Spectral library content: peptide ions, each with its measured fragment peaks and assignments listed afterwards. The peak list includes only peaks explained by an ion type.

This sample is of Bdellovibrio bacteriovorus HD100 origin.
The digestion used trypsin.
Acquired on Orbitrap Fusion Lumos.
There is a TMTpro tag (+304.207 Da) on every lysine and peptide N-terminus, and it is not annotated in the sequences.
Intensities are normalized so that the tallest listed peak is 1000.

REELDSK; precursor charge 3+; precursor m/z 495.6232
474.259 → 1000 [b5(2+)]
538.352 → 502 [y2]
360.204 → 326 [b3(2+)]
702.374 → 311 [b3-17]
653.377 → 292 [y3]
947.507 → 281 [b5]
451.319 → 198 [y1]
305.215 → 161 [intact tag]
573.331 → 155 [b2-17]
930.488 → 98 [b5-17]
766.458 → 95 [y4]
517.772 → 60 [b6(2+)]
719.401 → 58 [b3]
1024.548 → 58 [y6]
489.621 → 56 [p-18(3+)]
231.161 → 45 [b1(2+)]
295.683 → 34 [b2(2+)]
815.457 → 33 [b4-17]
1034.545 → 33 [b6]
Posterior probability: 99%

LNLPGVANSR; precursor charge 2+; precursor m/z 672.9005
700.373 → 1000 [y7]
645.425 → 752 [b3]
532.341 → 712 [b2]
927.500 → 703 [y9]
418.298 → 479 [b1]
305.214 → 398 [intact tag]
683.346 → 386 [y7-17]
617.430 → 317 [a3]
799.501 → 306 [b5]
813.458 → 268 [y8]
664.385 → 253 [p-17(2+)]
390.303 → 189 [a1]
910.478 → 129 [y9-17]
359.168 → 126 [y3-17]
969.605 → 114 [b7]
447.230 → 112 [y4]
430.203 → 102 [y4-17]
325.187 → 85 [internal-NLP]
Posterior probability: 99%

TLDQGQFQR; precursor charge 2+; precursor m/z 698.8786
763.384 → 1000 [y6]
634.372 → 401 [b3]
406.260 → 190 [b1]
991.497 → 126 [y8]
947.511 → 100 [b6]
1222.620 → 98 [b8]
819.450 → 92 [b5]
519.344 → 91 [b2]
305.214 → 83 [intact tag]
Posterior probability: 99%